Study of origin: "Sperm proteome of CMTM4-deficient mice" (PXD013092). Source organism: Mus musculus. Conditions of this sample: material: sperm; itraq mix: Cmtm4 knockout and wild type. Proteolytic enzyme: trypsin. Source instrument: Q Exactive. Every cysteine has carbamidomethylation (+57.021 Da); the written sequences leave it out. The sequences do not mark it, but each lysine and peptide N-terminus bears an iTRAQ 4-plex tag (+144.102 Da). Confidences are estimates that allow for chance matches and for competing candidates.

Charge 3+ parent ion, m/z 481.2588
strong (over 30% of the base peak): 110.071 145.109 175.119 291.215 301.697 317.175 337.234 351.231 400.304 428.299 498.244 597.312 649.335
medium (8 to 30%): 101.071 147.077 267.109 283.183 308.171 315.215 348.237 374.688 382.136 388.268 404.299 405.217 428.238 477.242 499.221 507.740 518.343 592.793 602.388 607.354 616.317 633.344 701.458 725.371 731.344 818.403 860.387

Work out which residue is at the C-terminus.
R, arginine.

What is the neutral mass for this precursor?
Taking the proton mass 1.00728 off the m/z and then multiplying by 3 gives 1440.755 Da.

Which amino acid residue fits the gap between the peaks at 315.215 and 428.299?
Subtraction gives 113.084, which matches the residue mass of leucine or isoleucine (L/I) (113.084).

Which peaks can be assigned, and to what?
175.119 = y1 +R, 633.344 = y5, 317.175 = y5++, 374.688 = y6++ +D, 507.740 = y8++ +HE, 592.793 = y10++ +GI, 315.215 = b2 +LG, 428.299 = b3 +I, 283.183 = b4++ +H, 405.217 = b6++ +ED, 428.238 = y3-NH3, 616.317 = y5-NH3, 308.171 = y5-H2O++, 731.344 = y6-NH3, 860.387 = y7-NH3, 499.221 = y8-NH3++, 400.304 = a3, 267.109 = internal HE, 382.136 = internal HED, 110.071 = Imm-H, 145.109 = whole tag

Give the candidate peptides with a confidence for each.
LGIHEDSTNRR (prob. 0.99)

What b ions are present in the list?
b2, b3, b4 and b6.

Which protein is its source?
Heat shock protein HSP 90-beta (Hsp90ab1, P11499), residues 439 to 449.

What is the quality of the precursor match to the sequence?
Computed m/z 481.2591, giving -0.7 ppm error.

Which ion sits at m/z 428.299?
The peak at m/z 428.299 belongs to b3, i.e. the first 3 residues (LGI), charge 1+.